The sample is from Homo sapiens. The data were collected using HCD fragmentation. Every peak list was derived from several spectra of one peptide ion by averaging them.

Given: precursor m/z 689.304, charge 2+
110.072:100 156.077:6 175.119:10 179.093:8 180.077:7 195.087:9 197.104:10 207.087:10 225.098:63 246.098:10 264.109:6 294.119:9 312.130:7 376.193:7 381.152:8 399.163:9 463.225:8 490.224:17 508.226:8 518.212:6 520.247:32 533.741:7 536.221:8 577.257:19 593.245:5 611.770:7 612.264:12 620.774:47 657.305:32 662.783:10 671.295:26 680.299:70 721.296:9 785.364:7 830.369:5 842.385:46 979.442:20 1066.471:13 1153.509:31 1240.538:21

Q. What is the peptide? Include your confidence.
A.
* HSSSHGQHGSGSGR, probability 0.99

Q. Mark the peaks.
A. 110.072 -> imm(H); 175.119 -> y1; 195.087 -> internal HG; 197.104 -> a2; 207.087 -> b2-18; 225.098 -> b2; 294.119 -> b3-18; 312.130 -> b3; 376.193 -> y4; 381.152 -> b4-18; 399.163 -> b4; 463.225 -> y5; 490.224 -> y10^2; 508.226 -> a5; 518.212 -> b5-18; 520.247 -> y6; 533.741 -> y11^2; 536.221 -> b5; 577.257 -> y12^2; 593.245 -> b6; 611.770 -> y13-18^2; 612.264 -> y13-17^2; 620.774 -> y13^2; 657.305 -> y7; 680.299 -> precursor-18^2; 721.296 -> b7; 785.364 -> y8; 842.385 -> y9; 979.442 -> y10; 1066.471 -> y11; 1153.509 -> y12; 1240.538 -> y13

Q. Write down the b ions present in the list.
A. b2, b3, b4, b5, b6 and b7.

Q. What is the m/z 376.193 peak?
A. m/z 376.193 is assigned as y4, that is, the last 4 residues (GSGR), charge 1+.